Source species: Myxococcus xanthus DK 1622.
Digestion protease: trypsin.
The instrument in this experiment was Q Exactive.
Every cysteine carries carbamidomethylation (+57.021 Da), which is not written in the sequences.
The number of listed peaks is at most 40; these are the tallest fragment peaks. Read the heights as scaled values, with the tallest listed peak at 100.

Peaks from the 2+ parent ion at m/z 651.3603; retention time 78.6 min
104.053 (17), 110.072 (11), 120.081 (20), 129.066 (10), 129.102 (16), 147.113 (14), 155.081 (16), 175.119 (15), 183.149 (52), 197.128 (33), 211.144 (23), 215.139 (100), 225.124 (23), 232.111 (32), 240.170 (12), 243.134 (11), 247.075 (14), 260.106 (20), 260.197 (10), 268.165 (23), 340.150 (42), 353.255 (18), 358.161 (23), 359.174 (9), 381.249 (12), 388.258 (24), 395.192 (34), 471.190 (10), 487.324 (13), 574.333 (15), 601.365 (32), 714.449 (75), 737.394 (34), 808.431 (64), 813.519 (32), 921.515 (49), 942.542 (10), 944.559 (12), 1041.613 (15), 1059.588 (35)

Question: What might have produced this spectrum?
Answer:
* EIDMVLNVGALK (0.99)

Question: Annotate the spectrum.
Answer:
mz,ion
104.053,immonium M
129.066,int(GA)
129.102,y1-H2O
147.113,y1
215.139,a2
225.124,b2-H2O
243.134,b2
247.075,int(DM)
260.197,y2
340.150,b3-H2O
358.161,b3
388.258,y4
471.190,b4-H2O
487.324,y5
601.365,y6
714.449,y7
813.519,y8
944.559,y9
1059.588,y10
Probably mixed in: IGPILAYALNTR [z=2] - y1 175.119, b3 268.165, b4 381.249, y5 574.333, y6 737.394, y7 808.431, y8 921.515